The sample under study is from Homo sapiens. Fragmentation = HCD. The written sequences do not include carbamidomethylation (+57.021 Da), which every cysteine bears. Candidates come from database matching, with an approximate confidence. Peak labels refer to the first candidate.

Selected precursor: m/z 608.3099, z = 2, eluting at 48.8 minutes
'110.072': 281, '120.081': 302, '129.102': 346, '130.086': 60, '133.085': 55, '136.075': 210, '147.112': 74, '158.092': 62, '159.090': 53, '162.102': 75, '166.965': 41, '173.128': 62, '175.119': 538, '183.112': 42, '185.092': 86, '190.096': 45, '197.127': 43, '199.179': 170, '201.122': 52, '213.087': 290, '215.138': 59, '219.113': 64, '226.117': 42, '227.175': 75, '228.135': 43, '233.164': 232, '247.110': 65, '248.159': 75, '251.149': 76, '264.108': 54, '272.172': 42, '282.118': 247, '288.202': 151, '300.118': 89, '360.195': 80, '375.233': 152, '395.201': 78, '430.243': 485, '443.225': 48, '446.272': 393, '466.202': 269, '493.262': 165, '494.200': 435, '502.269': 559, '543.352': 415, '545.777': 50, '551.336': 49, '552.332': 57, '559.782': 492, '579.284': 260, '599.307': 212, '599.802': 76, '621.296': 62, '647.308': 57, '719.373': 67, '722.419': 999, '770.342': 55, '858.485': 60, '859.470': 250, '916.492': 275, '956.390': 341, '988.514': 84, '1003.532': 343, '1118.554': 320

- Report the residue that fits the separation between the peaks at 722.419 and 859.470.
  Between the peaks lies a gap of 137.051, matching histidine (H), for which the residue mass is 137.059.

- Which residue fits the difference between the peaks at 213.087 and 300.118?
  The distance between the peaks is 87.031, which fits the residue mass of serine (S), 87.032.

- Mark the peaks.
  {"y1 +R": 175.119, "y2 +I": 288.202, "y3 +S": 375.233, "y4 +A": 446.272, "y6 +LY": 722.419, "y7 +H": 859.470, "y7^2": 430.243, "y8 +G": 916.492, "y9 +S": 1003.532, "y9^2": 502.269, "y10 +D": 1118.554, "y10^2": 559.782, "b2 +PD": 213.087, "b3 +S": 300.118, "b5 +GH": 494.200, "b7 +LY": 770.342, "y1-17": 158.092, "y9-18^2": 493.262, "a2": 185.092, "a5": 466.202, "precursor-18^2": 599.307, "precursor-17^2": 599.802, "int(SI-28)": 173.128, "int(SI-18)": 183.112, "int(SI)": 201.122, "int(HL)": 251.149, "int(SGH-18)": 264.108, "int(SGH)": 282.118, "int(SGHL)": 395.201, "Imm-H": 110.072, "Imm-Y": 136.075}

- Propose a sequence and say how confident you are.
  PDSGHLYASIR
Estimated confidence: 99%
Next best: none

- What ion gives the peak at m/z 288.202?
  Identity of m/z 288.202: y2 - the last 2 residues (IR), charge 1+.

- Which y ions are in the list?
  y1, y2, y3, y4, y6, y7, y8, y9 and y10.

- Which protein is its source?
  Presequence protease, mitochondrial (PITRM1, Q5JRX3), residues 715 to 725.